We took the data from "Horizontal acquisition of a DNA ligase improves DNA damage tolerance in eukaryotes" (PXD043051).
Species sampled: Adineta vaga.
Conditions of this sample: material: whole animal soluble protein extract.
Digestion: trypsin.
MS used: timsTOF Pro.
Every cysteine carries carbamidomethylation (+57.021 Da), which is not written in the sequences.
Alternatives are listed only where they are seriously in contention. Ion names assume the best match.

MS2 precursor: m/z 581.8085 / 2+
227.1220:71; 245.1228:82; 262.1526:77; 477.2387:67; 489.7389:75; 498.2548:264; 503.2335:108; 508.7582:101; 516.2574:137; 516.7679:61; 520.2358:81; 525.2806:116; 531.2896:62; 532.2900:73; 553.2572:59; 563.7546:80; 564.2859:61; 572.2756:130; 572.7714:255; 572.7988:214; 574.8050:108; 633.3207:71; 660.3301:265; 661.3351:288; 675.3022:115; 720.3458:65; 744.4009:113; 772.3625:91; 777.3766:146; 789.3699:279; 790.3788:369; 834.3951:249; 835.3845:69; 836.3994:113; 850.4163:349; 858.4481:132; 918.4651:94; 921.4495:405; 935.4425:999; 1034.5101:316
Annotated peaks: 262.15: y2, 520.24: y4, 633.32: y5, 720.35: y6, 777.38: y7, 834.40: y8, 935.44: y9, 1034.51: y10, 245.12: y2-NH3, 508.76: y10-H2O++, 572.80: parent-H2O++
Leading candidate: KVTGGSLEESR
Probability: 0.99
PTMs: none | Theoretical neutral mass: 1161.5990 Da | Error: +3.0 ppm | Share of listed intensity explained: 35% | Measured neutral mass: 1161.602 Da | Order not shown by the fragments: S10-R11